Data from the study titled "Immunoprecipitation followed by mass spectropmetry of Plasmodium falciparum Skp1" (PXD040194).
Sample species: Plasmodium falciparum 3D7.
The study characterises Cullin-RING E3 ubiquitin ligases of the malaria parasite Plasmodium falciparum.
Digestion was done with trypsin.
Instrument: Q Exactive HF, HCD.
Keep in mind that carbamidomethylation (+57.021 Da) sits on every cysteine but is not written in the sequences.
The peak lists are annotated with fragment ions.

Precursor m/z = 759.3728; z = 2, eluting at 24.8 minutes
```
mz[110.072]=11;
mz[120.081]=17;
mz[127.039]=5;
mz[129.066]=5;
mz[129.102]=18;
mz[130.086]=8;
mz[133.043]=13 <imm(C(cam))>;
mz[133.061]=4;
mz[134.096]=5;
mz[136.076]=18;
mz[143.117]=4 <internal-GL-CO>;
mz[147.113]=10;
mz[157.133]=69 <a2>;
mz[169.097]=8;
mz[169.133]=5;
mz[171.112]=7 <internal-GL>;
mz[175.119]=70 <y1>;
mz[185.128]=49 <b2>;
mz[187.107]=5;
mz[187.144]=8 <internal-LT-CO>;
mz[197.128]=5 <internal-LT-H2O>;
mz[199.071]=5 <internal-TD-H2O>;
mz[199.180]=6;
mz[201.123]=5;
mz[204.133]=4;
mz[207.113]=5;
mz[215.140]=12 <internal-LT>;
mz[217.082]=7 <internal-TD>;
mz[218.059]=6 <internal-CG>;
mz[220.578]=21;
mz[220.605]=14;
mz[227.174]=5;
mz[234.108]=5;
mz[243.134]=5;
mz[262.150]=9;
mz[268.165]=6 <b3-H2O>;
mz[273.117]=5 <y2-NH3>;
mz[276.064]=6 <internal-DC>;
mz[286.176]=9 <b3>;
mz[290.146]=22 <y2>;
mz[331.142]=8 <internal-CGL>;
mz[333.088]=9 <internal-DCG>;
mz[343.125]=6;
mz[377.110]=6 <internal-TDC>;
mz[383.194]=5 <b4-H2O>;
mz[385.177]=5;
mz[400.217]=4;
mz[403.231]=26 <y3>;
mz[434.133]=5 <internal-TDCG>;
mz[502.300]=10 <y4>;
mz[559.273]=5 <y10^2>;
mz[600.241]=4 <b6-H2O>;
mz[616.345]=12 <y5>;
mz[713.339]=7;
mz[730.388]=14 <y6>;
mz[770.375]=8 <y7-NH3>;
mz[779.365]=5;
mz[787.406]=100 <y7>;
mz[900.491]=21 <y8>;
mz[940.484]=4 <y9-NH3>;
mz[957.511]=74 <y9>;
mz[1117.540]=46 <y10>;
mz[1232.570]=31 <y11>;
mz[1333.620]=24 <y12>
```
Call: ALTDCGLGNNVIDR
Confidence: 99%
Modifications: only the fixed ones | Elemental formula: C61H104N20O23S | Precursor error: +0.4 ppm | From protein: Falcilysin (FLN, Q76NL8) | Measured neutral mass: 1516.731 Da | Stretches of unproven order: A1-L2